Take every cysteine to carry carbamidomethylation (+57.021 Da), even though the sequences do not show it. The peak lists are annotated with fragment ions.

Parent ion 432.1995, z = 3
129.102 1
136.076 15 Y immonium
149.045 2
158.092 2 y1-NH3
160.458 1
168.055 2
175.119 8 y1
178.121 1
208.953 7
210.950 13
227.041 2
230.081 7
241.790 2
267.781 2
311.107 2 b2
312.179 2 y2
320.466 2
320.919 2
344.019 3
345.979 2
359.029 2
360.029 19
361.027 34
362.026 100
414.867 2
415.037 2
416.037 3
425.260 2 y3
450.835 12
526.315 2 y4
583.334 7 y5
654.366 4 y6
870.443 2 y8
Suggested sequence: YM[+15.9949]NSEAGTLHR
Conf.: high, 99%
Mods: oxidation on M2 | Elemental formula: C53H83N17O19S | Intensity explained: 17% | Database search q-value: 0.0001 | Order not shown by the fragments: Y1-M2, S4-E5

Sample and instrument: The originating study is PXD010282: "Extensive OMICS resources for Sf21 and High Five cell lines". Species in the dataset: Spodoptera frugiperda and Trichoplusia ni. Sample conditions: strain: High Five; material: cells; extract: tryptic peptides, high pH reversed-phase prefractionated; method: MaxQuant Andromeda peak list, HCD FTMS. The enzyme used for digestion was trypsin. Note that fragments of known charge are reported as if singly charged.